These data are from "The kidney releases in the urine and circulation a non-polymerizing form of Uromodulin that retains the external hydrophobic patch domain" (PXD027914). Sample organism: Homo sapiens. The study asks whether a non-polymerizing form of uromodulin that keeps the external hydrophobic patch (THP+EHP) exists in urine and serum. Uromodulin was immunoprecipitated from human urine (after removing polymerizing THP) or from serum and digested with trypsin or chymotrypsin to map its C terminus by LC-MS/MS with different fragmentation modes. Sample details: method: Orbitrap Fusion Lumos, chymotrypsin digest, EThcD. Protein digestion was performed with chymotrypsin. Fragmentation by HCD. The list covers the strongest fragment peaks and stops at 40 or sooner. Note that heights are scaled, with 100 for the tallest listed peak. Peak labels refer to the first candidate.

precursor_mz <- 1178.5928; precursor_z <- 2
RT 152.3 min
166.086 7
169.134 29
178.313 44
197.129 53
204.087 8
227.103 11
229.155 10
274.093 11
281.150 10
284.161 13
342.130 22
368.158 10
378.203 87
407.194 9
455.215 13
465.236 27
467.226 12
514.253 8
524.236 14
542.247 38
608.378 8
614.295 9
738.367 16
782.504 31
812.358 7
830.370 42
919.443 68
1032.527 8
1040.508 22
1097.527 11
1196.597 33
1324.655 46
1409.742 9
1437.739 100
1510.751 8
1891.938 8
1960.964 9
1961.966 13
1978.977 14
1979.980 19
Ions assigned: internal-PV-CO = 169.134, internal-PV = 197.129, internal-PE = 227.103, y_2 = 281.150, internal-SPV = 284.161, internal-PED = 342.130, b_3 = 368.158, y_3 = 378.203, internal-IPED = 455.215, y_4 = 465.236, b_4 = 467.226, internal-PEDLS = 542.247, internal-PLGVQI = 608.378, b_5 = 614.295, b_7-H2O = 812.358, b_7 = 830.370, y_8 = 919.443, y_9 = 1032.527, b_9 = 1040.508, b_10 = 1097.527, b_11 = 1196.597, b_12 = 1324.655, a_13 = 1409.742, b_13 = 1437.739, b_17 = 1891.938, b_18-H2O = 1960.964, b_18-NH3 = 1961.966, b_18 = 1978.977, b_18 iso1 = 1979.980
Top hit: TEHVFTDPLGVQIPEDLSPVY (0.99)
Modifications: none
Calculated monoisotopic mass: 2355.1634 Da
Mass error: +3.2 ppm
Bond coverage: 12 of 20
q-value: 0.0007
Species: Homo sapiens
Order taken from the database: T1-H3, T6-D7, P8-L9, P14-L17, V20-Y21